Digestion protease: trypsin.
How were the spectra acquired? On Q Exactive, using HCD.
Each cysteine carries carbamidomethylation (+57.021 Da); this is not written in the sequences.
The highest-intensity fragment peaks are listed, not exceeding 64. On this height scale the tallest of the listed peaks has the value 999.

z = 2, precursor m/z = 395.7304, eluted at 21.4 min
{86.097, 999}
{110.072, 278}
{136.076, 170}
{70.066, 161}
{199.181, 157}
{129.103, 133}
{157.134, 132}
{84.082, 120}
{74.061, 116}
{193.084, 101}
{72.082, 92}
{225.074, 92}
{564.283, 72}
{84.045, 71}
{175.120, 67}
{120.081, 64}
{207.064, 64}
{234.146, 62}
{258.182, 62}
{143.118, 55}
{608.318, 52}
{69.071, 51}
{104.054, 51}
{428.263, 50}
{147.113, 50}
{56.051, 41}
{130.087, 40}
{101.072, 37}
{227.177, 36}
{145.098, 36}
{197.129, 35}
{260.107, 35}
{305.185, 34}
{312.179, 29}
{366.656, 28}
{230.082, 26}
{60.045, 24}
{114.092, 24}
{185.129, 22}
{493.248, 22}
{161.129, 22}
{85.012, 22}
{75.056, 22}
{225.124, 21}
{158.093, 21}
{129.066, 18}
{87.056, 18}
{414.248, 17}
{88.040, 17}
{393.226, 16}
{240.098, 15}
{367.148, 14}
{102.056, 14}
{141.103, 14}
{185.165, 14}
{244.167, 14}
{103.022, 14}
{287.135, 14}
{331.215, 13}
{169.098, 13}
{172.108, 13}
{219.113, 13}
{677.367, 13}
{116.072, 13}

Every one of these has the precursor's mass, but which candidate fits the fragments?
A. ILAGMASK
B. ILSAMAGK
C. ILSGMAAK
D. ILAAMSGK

The answer is ILAGMASK, option A. b and y ions that find a matching peak: 7 for A, 4 for B, 4 for C and 5 for D.

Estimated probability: 0.99
Peak annotations: 147.113: y1 +K, 234.146: y2 +S, 305.185: y3 +A, 493.248: y5 +GM, 564.283: y6 +A, 677.367: y7 +L, 227.177: b2 +IL, 129.103: y1-H2O, 130.087: y1-NH3, 199.181: a2, 260.107: internal-AGM, 60.045: imm(S), 84.082: imm(K-NH3), 86.097: imm(L/I), 104.054: imm(M)